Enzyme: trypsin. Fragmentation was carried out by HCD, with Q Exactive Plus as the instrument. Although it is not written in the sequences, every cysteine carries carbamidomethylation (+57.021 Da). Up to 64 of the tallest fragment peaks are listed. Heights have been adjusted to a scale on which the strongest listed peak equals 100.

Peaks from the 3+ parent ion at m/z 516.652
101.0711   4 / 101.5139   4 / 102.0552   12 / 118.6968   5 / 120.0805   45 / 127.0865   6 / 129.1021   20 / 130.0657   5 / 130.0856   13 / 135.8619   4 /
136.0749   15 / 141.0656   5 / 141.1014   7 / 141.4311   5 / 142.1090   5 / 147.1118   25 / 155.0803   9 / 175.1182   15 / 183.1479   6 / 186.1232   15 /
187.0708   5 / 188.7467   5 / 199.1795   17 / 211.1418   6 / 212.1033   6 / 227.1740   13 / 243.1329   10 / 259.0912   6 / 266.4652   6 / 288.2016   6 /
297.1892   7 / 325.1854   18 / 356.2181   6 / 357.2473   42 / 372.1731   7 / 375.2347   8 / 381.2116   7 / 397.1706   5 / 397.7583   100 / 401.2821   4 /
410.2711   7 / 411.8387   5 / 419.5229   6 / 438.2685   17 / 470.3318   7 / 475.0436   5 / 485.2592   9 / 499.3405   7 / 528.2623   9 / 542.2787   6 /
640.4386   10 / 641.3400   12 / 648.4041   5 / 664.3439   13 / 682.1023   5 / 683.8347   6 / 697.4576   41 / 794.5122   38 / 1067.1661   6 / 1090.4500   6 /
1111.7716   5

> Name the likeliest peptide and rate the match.
1) LLEEVGLPGGLLPLK (prob. 0.99)

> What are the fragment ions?
397.7583: y8²⁺ | 357.2473: y3 | 697.4576: y7 | 794.5122: y8 | 147.1118: y1 | 129.1021: y1-H2O | 325.1854: int GLPG | 199.1795: a2 | 438.2685: int PGGLL | 227.1740: b2 | 130.0856: y1-NH3 | 641.3400: b6 | 102.0552: imm E | 243.1329: int LE | 640.4386: y6 | 155.0803: int PG | 485.2592: b4 | 372.1731: int LEE | 470.3318: y4 | 127.0865: int PG-CO | 259.0912: int EE | 211.1418: int LP | 183.1479: int LP-CO | 212.1033: int PGG | 356.2181: b3

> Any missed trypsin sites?
Missed sites: 0.